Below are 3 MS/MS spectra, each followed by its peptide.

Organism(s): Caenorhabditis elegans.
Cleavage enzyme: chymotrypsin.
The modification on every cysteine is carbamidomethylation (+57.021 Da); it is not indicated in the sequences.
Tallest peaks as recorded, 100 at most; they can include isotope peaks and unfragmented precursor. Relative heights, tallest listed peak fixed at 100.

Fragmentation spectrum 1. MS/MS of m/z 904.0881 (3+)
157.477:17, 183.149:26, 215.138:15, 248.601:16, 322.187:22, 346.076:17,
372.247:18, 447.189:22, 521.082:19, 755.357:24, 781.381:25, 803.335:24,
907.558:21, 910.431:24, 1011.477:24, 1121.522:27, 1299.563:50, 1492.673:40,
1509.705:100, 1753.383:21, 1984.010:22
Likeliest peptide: VPCPSFDLDGIPICQTESEKDRF
How sure: 0.90
Runners-up: none found
Assigned peaks:
y2	322.187
y6	781.381
y7	910.431
y8	1011.477
y10	1299.563
y12	1509.705
y12(2+)	755.357
b7	803.335
y9-H2O	1121.522
y12-NH3	1492.673
internal PSFD	447.189

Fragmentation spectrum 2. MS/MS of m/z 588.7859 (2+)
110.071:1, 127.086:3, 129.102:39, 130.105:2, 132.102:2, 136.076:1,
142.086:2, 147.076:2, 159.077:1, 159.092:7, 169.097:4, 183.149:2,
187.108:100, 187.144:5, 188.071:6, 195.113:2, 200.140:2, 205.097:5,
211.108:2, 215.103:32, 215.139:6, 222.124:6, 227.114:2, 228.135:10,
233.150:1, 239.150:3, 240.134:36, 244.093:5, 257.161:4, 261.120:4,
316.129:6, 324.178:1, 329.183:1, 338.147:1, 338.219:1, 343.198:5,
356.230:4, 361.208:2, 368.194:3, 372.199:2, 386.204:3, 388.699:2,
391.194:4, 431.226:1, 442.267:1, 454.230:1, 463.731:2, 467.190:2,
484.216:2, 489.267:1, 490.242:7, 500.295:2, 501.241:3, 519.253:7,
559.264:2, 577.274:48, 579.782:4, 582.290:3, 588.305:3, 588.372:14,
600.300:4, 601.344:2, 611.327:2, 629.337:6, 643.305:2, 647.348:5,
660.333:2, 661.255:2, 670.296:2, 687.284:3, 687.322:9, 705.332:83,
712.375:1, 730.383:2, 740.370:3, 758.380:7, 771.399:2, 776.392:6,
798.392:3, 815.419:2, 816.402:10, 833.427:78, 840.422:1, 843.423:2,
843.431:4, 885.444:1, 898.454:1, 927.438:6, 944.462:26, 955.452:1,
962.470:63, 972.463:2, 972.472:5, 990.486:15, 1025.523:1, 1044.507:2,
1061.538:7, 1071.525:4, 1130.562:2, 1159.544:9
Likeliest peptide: DVEKQSREW
How sure: 0.99
Runners-up: none found
Assigned peaks:
y1	205.097
y3	490.242
y4	577.274
y5	705.332
y6	833.427
y7	962.470
y8	1061.538
b2	215.103
b5	600.300
b7	843.431
b8	972.472
y2-H2O	316.129
y4-H2O	559.264
y6-H2O	815.419
y6-NH3	816.402
y7-H2O	944.462
y8-NH3	1044.507
b4-H2O	454.230
b5-H2O	582.290
b8-NH3	955.452
a2	187.108
precursor-H2O(2+)	579.782
internal KQ	257.161
internal EKQ-H2O	368.194
internal QSR	372.199
internal EKQ	386.204
internal KQSR	500.295
internal QSRE	501.241
imm. W	159.092

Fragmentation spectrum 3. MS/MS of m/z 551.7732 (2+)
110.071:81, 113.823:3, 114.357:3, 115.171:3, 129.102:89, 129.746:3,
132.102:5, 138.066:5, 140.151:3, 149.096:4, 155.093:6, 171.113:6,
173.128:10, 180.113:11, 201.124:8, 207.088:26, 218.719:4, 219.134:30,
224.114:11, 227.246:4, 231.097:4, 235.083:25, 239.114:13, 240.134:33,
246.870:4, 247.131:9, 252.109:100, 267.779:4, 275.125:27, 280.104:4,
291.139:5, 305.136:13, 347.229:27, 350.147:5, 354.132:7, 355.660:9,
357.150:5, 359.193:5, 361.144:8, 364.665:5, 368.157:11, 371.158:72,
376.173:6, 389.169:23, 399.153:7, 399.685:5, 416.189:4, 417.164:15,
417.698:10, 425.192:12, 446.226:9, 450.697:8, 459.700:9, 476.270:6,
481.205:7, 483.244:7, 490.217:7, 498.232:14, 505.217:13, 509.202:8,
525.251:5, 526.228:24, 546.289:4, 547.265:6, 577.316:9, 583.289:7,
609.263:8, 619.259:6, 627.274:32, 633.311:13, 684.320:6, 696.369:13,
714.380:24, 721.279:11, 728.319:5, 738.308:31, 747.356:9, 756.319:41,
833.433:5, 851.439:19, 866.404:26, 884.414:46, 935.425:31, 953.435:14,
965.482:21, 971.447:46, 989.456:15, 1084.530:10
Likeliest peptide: HNHHTEKSL
How sure: 0.99
Runners-up: none found
Assigned peaks:
y1	132.102
y2	219.134
y3	347.229
y4	476.270
y5	577.316
y6	714.380
y7	851.439
y8	965.482
y8(2+)	483.244
b2	252.109
b3	389.169
b4	526.228
b5	627.274
b6	756.319
b7	884.414
b8	971.447
y2-H2O	201.124
y6-H2O	696.369
y7-H2O	833.433
b2-NH3	235.083
b3-H2O	371.158
b4-NH3	509.202
b5-H2O	609.263
b5-H2O(2+)	305.136
b6-H2O	738.308
b7-H2O	866.404
b8-H2O	953.435
a2	224.114
a4	498.232
a6	728.319
internal TE	231.097
internal HT	239.114
internal HH-CO	247.131
internal HH	275.125
internal HTE-H2O	350.147
internal TEK	359.193
internal HTE	368.157
internal HHT	376.173
internal TEKS	446.226
internal NHHT	490.217
internal HHTE	505.217
imm. H	110.071